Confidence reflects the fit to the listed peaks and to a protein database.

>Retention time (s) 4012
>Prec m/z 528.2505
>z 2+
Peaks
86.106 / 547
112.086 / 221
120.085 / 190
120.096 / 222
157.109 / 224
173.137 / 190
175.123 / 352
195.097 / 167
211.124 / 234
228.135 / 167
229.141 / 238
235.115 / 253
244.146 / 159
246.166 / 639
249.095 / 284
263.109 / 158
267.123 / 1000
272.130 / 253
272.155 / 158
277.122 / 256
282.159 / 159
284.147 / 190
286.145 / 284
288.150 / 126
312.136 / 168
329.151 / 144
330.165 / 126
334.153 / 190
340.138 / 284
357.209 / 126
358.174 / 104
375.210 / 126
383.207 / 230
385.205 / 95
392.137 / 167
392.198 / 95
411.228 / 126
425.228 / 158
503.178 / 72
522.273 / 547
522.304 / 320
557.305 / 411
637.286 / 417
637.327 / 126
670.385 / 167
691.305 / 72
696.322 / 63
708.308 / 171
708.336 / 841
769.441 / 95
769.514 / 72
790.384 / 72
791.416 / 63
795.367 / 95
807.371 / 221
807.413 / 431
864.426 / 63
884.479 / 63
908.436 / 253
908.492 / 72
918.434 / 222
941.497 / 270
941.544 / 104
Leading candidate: M[Oxidation]TVADFEAR
Probability correct: 0.99
Could also be: none found
Formula: C44H70N12O16S
Theoretical neutral mass: 1054.4753 Da
Share of listed intensity explained: 29%
Cleavages seen: 6 of 8
Measured neutral mass: 1054.486 Da
Fragment annotation: 708.336 (y(6)), 522.273 (y(4)), 807.413 (y(7)), 637.286 (y(5)), 175.123 (y(1)), 249.095 (b(2)), 286.145 (internal VAD), 908.436 (y(8)), 157.109 (y(1)-H2O), 120.085 (immonium F), 358.174 (y(3)-NH3), 691.305 (y(6)-NH3), 790.384 (y(7)-NH3)

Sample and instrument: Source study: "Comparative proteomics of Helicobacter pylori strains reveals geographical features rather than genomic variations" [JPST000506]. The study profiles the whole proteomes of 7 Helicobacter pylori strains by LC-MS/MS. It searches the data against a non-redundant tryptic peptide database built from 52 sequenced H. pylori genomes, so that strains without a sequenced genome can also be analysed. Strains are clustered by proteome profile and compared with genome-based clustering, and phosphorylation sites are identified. The peptides result from digestion with trypsin.